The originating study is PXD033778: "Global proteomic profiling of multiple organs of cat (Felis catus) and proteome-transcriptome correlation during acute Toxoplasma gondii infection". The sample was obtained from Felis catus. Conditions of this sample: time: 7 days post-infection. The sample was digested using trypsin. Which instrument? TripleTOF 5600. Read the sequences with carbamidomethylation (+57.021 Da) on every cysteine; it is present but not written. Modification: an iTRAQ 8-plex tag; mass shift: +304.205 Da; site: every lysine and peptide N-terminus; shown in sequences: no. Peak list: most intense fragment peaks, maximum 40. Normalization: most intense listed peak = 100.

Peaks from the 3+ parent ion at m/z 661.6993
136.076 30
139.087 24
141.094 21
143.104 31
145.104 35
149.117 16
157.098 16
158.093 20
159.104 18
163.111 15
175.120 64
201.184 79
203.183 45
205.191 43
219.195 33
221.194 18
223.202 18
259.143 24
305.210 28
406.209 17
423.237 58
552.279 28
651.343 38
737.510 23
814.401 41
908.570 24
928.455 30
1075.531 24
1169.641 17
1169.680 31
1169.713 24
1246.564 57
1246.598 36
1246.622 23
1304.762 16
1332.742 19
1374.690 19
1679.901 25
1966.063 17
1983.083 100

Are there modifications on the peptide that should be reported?
No, nothing to report.

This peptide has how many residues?
Number of residues: 11.

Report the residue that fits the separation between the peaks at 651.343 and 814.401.
The residue matching the gap of 163.058 is tyrosine (Y), residue mass 163.063.

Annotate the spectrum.
175.120: y1, 423.237: y3, 552.279: y4, 651.343: y5, 814.401: y6, 928.455: y7, 1075.531: y8, 1246.598: y10, 737.510: b1, 908.570: b3, 1169.680: b5, 1332.742: b6, 158.093: y1-NH3, 259.143: y2-NH3, 406.209: y3-NH3, 1304.762: a6, 1983.083: prec, 136.076: Y immonium, 305.210: tag ion

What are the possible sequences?
KGNFNYVEFTR
Certainty: secure

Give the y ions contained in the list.
y1, y3, y4, y5, y6, y7, y8 and y10.

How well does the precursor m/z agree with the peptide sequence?
A theoretical m/z of 661.7018 puts the error at -3.8 ppm.

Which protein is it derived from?
EF-hand domain-containing protein (MYL9, A0ABI8AEB7), residues 151 to 161.

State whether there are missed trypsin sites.
The number of missed sites is 1: after K1.